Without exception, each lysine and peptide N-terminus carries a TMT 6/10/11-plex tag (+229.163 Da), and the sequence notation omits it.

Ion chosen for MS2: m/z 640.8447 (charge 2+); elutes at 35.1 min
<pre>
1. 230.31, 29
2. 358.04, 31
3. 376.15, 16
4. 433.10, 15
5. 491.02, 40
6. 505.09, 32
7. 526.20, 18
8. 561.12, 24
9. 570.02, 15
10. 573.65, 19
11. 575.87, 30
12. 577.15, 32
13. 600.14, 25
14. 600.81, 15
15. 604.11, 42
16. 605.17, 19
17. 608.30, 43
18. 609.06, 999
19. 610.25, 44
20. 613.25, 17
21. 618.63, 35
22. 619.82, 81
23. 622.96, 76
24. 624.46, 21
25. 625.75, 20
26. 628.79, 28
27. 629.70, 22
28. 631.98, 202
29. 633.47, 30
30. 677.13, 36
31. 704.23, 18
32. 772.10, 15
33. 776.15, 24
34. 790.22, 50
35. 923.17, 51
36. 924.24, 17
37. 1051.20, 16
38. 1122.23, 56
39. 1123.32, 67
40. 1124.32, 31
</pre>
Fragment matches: 491.02 [y(4)], 677.13 [y(6)], 776.15 [y(7)], 923.17 [y(8)], 358.04 [b(1)], 505.09 [b(2)], 604.11 [b(3)], 790.22 [b(5)], 605.17 [b(3)+i], 924.24 [y(8)+i]
Call: QFVGETQSR - fairly confident
Modifications: only the fixed ones
Elemental formula: C52[13C]4H90N15[15N]O18
Calculated mass: 1279.6724 Da
Cleavages seen: 4 of 8
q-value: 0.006
From protein: Cytoskeleton-associated protein 2-like (CKAP2L, Q8IYA6)
Location: 244-252
Observed mass: 1279.675 Da
Order taken from the database: G4-E5, T6-R9

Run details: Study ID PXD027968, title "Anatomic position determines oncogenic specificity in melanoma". The sample analysed here came from Homo sapiens. Sample details: strain: WM3918; material: melanoma cells; genotype: CRKL overexpression; extract: anti-V5 immunoprecipitation; multiplexed groups: V5-tagged CRKL bait (6 replicates) and untagged CRKL control (5 replicates). The protease here was trypsin. Spectra from Orbitrap Fusion Lumos, fragmentation method CID. Fragment m/z values are accurate only to about 0.5.